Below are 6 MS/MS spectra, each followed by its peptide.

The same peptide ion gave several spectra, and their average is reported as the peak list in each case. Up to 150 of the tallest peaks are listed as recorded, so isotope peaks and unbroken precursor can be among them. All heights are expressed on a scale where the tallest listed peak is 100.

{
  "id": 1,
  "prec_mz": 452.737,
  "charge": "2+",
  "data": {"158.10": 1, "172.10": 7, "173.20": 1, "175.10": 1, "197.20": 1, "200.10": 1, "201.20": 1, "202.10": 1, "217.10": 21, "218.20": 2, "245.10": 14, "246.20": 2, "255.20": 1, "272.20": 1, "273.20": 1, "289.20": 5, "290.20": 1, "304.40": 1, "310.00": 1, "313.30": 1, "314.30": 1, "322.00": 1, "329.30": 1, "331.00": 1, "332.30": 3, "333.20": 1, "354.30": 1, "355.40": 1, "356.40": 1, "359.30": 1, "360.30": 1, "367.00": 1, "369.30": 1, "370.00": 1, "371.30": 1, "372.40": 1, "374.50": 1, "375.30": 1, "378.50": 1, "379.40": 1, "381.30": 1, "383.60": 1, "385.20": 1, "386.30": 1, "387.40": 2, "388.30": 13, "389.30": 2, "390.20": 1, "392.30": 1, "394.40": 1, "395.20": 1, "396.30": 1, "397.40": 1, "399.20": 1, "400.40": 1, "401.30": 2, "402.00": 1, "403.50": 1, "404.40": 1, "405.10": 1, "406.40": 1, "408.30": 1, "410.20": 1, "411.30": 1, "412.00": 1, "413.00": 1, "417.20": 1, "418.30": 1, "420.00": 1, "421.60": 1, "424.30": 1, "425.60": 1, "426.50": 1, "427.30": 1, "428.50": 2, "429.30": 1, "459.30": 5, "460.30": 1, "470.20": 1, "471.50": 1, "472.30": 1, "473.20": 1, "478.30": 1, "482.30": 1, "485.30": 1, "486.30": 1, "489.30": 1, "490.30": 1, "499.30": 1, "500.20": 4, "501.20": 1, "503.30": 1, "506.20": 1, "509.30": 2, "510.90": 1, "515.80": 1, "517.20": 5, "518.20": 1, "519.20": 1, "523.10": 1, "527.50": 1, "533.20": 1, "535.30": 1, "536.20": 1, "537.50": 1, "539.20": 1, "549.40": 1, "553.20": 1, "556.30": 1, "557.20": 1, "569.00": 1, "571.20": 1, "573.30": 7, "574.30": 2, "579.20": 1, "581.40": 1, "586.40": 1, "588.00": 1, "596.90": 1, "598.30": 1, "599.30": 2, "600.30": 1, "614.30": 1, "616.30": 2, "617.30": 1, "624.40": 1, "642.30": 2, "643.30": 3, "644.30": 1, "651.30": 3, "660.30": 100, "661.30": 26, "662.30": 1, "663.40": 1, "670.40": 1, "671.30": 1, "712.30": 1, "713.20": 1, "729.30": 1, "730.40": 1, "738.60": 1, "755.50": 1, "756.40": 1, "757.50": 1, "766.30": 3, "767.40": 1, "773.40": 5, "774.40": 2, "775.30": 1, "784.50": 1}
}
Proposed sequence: MISNAVNR [very high]
Peak assignments:
217.10	a2
245.10	b2
289.20	y2
332.30	b3
387.40	y7++
388.30	y3
389.30	y3 iso1
459.30	y4
460.30	y4 iso1
500.20	b5-NH3
501.20	b5-NH3 iso1
517.20	b5
518.20	b5 iso1
573.30	y5
574.30	y5 iso1
616.30	b6
617.30	b6 iso1
643.30	y6-NH3
644.30	y6-NH3 iso1
660.30	y6
661.30	y6 iso1
773.40	y7
774.40	y7 iso1

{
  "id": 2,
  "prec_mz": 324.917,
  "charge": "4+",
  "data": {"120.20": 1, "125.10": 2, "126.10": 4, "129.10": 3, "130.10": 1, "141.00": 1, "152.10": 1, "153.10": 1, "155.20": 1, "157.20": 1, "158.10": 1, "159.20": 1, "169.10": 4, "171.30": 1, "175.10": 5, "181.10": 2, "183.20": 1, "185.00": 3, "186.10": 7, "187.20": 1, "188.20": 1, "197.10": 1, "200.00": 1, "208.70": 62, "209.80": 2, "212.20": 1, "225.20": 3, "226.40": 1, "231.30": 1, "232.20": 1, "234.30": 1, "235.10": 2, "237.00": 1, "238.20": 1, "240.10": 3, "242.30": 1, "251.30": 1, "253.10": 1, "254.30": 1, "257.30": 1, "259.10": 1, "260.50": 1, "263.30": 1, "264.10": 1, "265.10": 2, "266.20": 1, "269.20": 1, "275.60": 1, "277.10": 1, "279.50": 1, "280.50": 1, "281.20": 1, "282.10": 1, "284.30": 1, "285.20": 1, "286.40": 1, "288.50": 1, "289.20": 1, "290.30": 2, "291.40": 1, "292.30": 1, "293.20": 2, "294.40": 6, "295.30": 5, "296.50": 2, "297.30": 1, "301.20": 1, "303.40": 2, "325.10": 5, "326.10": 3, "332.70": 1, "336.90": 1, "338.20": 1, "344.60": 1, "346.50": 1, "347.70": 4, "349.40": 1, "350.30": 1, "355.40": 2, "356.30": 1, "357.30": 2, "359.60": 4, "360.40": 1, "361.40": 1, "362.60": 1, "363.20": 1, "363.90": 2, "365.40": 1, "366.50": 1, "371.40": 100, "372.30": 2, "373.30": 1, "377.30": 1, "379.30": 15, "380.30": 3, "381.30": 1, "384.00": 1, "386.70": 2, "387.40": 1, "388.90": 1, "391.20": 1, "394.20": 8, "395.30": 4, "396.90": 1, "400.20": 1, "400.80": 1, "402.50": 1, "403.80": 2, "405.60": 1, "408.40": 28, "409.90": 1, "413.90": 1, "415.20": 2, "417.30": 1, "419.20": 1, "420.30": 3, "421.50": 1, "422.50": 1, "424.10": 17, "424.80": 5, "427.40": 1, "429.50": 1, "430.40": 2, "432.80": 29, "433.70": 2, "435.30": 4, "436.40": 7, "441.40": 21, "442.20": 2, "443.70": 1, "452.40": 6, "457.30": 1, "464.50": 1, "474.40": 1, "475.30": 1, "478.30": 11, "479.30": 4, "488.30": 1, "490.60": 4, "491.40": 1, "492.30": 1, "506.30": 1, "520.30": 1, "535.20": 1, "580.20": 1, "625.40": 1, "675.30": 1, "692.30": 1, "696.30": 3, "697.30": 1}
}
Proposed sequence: GQAHWEGDIKR [very high]
Peak assignments:
169.10	b2-NH3
175.10	y1
186.10	b2
208.70	y3++
355.40	b6++
371.40	y9+++
394.20	b4
441.40	b8++
452.40	y7++

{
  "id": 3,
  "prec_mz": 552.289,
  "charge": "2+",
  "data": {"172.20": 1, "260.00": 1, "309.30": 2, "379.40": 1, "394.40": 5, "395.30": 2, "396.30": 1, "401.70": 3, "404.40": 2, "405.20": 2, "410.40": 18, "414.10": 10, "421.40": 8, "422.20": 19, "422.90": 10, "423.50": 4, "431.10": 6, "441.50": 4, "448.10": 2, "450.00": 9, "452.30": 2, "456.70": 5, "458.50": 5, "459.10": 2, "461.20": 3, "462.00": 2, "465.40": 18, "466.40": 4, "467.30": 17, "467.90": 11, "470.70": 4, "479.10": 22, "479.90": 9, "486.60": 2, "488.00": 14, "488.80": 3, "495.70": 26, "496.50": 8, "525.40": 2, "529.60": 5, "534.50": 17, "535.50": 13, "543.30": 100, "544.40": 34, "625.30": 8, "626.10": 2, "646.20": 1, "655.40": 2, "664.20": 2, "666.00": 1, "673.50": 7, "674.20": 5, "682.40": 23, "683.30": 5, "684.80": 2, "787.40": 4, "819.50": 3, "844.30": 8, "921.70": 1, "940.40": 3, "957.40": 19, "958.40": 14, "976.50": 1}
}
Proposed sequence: LGGGHGGHNGLK [very high]
Peak assignments:
410.40	y8++
422.20	b5
422.90	b10++
431.10	y4
461.20	b6-H2O
467.30	y10++
479.10	b6
495.70	y11++
543.30	precursor-H2O++
625.30	y6
655.40	b8-H2O
682.40	y7
683.30	y7 iso1
787.40	b9
819.50	y8
844.30	b10
940.40	b11-NH3
957.40	b11
958.40	b11 iso1

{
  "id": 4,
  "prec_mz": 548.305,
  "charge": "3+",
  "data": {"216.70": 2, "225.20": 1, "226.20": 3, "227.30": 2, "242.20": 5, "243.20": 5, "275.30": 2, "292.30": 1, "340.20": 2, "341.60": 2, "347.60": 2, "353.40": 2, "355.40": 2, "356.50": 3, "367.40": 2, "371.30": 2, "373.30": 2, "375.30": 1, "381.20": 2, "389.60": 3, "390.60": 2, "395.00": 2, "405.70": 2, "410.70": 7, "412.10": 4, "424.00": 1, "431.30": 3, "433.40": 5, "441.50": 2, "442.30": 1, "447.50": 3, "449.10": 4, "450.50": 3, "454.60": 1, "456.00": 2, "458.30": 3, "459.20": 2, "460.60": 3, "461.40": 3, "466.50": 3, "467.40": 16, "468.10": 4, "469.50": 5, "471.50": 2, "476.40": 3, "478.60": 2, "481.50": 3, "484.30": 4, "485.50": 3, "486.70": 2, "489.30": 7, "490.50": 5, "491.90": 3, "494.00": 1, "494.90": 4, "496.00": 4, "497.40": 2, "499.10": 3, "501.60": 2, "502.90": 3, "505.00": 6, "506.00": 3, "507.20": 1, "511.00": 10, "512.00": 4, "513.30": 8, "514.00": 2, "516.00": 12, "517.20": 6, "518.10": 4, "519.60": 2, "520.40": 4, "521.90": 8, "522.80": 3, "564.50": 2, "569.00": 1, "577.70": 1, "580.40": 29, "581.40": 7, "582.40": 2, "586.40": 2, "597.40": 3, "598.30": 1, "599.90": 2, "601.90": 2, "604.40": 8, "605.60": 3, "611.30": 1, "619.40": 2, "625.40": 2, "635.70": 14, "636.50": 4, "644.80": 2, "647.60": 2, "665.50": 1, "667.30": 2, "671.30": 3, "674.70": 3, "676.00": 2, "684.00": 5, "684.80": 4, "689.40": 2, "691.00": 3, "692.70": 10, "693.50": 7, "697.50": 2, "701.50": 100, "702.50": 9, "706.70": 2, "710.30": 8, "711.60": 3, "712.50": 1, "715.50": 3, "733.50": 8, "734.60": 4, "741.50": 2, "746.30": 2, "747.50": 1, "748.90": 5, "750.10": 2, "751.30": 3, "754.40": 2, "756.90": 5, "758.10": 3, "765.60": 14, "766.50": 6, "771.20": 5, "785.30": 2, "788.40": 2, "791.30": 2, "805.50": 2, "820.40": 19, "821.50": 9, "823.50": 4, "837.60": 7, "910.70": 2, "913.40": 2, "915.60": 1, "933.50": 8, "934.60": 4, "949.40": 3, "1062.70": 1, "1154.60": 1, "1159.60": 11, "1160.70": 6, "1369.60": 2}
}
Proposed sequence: LKNQPELSEDTIKK [very high]
Peak assignments:
242.20	b2
410.70	y7++
467.40	y8++
484.30	b4
489.30	y4
511.00	y13+++ or b9-H2O++
580.40	y10++
604.40	y5
605.60	y5 iso1
635.70	y11-H2O++ or y11-NH3++
692.70	y12-H2O++ or y12-NH3++
701.50	y12++
710.30	b6
733.50	y6
734.60	y6 iso1
748.90	b13++
765.60	y13++
820.40	y7
821.50	y7 iso1
823.50	b7
933.50	y8
934.60	y8 iso1
1159.60	y10
1160.70	y10 iso1

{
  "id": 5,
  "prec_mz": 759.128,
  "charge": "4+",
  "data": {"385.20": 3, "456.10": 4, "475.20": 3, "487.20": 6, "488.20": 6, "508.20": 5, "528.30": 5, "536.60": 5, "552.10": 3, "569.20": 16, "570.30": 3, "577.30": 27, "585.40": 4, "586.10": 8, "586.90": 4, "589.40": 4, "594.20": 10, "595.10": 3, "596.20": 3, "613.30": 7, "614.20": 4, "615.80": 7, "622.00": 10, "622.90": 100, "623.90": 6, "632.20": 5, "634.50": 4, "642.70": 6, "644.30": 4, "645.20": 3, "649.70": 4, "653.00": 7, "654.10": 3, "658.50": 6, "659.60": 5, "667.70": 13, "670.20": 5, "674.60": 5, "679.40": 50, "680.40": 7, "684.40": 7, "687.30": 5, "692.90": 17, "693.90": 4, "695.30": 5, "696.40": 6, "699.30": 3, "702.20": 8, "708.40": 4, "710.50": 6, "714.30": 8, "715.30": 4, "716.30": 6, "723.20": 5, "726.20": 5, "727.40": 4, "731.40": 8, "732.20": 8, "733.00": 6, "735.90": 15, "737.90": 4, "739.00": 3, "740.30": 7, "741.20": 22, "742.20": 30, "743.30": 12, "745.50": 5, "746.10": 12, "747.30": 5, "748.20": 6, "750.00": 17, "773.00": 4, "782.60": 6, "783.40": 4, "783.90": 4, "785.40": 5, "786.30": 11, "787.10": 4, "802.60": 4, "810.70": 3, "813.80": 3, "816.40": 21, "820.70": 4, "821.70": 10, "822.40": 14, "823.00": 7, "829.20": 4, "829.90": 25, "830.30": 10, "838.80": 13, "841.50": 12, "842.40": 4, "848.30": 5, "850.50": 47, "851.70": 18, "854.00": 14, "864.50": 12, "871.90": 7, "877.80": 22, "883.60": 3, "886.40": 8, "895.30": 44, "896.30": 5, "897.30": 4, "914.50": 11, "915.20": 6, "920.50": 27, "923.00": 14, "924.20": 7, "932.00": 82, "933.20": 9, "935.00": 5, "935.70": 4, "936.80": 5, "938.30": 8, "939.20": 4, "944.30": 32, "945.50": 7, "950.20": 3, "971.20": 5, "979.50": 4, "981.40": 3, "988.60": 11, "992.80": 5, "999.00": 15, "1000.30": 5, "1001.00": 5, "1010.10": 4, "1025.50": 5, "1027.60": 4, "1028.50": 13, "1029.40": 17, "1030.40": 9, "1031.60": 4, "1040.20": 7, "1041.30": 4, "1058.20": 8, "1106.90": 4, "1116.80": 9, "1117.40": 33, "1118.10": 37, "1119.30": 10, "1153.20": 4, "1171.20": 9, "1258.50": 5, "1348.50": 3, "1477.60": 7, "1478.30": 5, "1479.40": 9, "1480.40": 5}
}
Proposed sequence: NAAQALTDDGTLYGATILGDGVVHNSFGQK [very high]
Peak assignments:
385.20	b4
569.20	b6
570.30	b6 iso1
594.20	y11++
622.00	y18+++
622.90	y12++
679.40	y13++
732.20	b15++
735.90	y14++
785.40	b8
786.30	y15++
822.40	y16++ or y24+++
829.90	b17-H2O++
838.80	b17++
841.50	y17-H2O++
850.50	y17++
895.30	b18++
923.00	y18-H2O++
932.00	y18++
988.60	y19++

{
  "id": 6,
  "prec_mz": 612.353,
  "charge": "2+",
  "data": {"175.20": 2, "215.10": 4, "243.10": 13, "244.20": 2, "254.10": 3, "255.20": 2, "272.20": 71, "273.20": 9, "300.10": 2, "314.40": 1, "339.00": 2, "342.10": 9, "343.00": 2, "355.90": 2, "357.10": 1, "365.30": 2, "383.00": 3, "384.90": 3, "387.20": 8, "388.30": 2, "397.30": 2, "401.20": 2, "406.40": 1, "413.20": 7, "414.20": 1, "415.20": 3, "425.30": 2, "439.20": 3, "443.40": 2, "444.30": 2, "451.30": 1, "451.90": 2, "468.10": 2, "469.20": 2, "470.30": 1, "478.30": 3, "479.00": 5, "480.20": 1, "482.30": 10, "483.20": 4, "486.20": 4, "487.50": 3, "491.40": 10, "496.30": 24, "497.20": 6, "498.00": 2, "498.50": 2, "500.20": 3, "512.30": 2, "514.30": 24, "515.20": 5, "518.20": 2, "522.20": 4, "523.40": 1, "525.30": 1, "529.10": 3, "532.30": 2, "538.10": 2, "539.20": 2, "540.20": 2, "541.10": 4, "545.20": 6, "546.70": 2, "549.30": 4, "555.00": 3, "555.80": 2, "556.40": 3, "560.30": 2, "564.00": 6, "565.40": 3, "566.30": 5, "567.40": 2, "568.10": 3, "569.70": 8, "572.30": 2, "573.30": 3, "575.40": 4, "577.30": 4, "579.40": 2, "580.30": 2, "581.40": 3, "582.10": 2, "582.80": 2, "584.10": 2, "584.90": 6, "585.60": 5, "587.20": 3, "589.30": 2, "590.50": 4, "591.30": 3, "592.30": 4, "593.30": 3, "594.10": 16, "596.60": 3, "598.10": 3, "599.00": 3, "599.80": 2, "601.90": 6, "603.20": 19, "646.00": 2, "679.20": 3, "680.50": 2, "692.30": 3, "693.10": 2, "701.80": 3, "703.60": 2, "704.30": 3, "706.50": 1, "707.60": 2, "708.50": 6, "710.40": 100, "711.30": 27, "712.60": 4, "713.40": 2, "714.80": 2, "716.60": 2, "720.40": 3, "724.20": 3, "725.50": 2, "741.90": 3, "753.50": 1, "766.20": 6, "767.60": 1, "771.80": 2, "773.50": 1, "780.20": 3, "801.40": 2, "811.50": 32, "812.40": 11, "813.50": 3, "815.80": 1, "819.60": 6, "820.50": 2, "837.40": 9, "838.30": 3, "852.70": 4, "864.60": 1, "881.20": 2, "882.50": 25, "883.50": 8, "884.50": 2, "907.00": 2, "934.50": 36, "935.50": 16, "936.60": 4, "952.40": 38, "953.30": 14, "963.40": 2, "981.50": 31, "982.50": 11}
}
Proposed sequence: IEVATPLLDPR [very high]
Peak assignments:
215.10	a2
243.10	b2
254.10	y2-H2O
272.20	y2
342.10	b3
387.20	y3
388.30	y3 iso1
413.20	b4
414.20	b4 iso1
482.30	y4-H2O or y9-H2O++
491.40	y9++
496.30	b5-H2O
497.20	b5-H2O iso1
500.20	y4
514.30	b5
515.20	b5 iso1
603.20	precursor-H2O++
710.40	y6
711.30	y6 iso1
811.50	y7
812.40	y7 iso1
837.40	b8
838.30	b8 iso1
882.50	y8
883.50	y8 iso1
934.50	b9-H2O
935.50	b9-H2O iso1
952.40	b9
953.30	b9 iso1
981.50	y9
982.50	y9 iso1

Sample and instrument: The sample material stems from Escherichia coli. Spectra were acquired by CID fragmentation. Fragment m/z values are accurate only to about 0.5.